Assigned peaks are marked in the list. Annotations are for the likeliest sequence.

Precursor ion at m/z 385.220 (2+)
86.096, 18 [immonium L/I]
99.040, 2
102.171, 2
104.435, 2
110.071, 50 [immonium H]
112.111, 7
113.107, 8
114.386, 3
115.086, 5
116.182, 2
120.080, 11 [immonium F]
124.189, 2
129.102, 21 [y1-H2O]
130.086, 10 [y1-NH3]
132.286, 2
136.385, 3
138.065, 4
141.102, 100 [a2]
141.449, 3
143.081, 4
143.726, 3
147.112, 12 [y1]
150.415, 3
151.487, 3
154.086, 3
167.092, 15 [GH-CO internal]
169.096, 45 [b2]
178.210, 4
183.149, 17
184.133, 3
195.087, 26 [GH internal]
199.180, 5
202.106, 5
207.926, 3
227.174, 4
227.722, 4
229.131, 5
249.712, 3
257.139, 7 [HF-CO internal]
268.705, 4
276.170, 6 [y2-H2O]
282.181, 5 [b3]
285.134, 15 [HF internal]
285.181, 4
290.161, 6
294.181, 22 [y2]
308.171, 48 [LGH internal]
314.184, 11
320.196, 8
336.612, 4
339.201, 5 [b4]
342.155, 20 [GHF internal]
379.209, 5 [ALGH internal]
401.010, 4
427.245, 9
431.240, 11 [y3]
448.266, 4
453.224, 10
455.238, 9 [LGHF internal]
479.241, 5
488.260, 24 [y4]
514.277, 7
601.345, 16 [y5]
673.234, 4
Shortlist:
1) [Delta:H(2)C(2)]-AALGHFK - 85%
Mods: an acetaldehyde adduct on the N-terminus; Theoretical neutral mass: 768.4283 Da; Matched intensity: 72%; Bonds covered: 5 of 6; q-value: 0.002; Protein: Large ribosomal subunit protein uL3 (rplC, A5FMY1); Position in protein: 63-69; Organism: Flavobacterium johnsoniae; Residues whose order the peaks leave open: A1-A2

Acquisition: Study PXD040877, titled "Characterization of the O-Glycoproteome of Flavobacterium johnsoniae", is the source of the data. Derived from Flavobacterium johnsoniae UW101. Sample details: strain: UW101; extract: SDS-PAGE gel bands, trypsin digest. Digestion protease: trypsin. Spectra from Orbitrap Fusion Lumos.